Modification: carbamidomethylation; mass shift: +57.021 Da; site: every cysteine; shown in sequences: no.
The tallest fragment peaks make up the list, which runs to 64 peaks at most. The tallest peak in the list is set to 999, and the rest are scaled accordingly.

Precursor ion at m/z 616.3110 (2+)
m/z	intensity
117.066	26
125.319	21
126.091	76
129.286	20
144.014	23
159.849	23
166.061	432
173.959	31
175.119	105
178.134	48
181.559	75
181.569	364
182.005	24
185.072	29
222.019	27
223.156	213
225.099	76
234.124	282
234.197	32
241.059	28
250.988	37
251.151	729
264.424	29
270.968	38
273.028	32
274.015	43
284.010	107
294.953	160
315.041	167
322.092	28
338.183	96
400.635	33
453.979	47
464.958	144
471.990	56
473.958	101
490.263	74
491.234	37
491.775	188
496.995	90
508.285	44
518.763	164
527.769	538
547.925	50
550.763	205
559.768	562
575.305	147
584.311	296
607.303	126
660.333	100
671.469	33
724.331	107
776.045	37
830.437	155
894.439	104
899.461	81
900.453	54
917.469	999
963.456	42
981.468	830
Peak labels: 126.091 imm. K(ac)-NH3, 175.119 y1+, 223.156 a2+, 251.151 b2+, 338.183 b3+, 490.263 y4+, 491.234 y8++, 508.285 b4+, 527.769 y9-CH4SO++, 550.763 y9-H2O++, 559.768 y9++, 584.311 prec-CH4SO++, 607.303 prec-H2O++, 660.333 y6-CH4SO+, 724.331 y6+, 830.437 y7-CH4SO+, 894.439 y7+, 917.469 y8-CH4SO+, 963.456 y8-H2O+, 981.468 y8+
Candidate: IHSK(ac)SM(ox)SVER
ID confidence: 99%
PTMs: acetylation on K4 and oxidation on M6
Molecular formula: C50H86N16O18S
Theoretical neutral mass: 1230.6027 Da
Mass error: +3.9 ppm
Bonds covered: 6 of 9
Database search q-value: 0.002
Source protein: 26S proteasome regulatory subunit 7 homolog (RPT1, P33299)
Observed mass: 1230.607 Da
Stretches of unproven order: S5-M6, S7-E9

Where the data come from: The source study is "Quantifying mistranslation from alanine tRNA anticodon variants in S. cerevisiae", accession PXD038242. Species of origin: Saccharomyces cerevisiae. Experimental condition: material: cells; medium: medium lacking leucine and uracil. Peptides were generated by digestion with trypsin. The instrument was Orbitrap Eclipse, and the fragmentation method was HCD.